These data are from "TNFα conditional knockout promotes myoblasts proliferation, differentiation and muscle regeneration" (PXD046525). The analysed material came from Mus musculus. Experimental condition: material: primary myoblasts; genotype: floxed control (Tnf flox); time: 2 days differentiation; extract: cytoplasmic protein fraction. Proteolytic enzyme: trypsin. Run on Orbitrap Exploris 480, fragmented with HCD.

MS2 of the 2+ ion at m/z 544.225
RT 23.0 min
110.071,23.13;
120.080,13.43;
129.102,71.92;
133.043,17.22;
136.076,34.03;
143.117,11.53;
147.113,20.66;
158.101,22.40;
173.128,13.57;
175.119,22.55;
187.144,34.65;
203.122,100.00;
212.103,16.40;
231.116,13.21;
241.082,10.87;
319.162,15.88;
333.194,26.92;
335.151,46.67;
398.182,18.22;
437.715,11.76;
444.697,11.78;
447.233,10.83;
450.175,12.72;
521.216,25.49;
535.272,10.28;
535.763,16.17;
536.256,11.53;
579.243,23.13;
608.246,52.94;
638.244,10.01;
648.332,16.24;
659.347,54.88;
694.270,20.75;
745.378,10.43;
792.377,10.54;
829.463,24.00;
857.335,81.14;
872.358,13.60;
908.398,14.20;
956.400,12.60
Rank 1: MVYDMEN(deam)GK
Confidence: 95%
Mods: deamidation on N7
Calculated monoisotopic mass: 1086.4362 Da
Matched intensity: 40%
Cleavages seen: 6 of 8
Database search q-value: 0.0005
Protein's organism: Mus musculus
Measured neutral mass: 1086.435 Da
Peak identities: 129.102: y1-H2O+; 136.076: imm(Y); 147.113: y1+; 203.122: a2+; 231.116: b2+; 319.162: y3+; 579.243: y5+; 694.270: y6+; 857.335: y7+; 956.400: y8+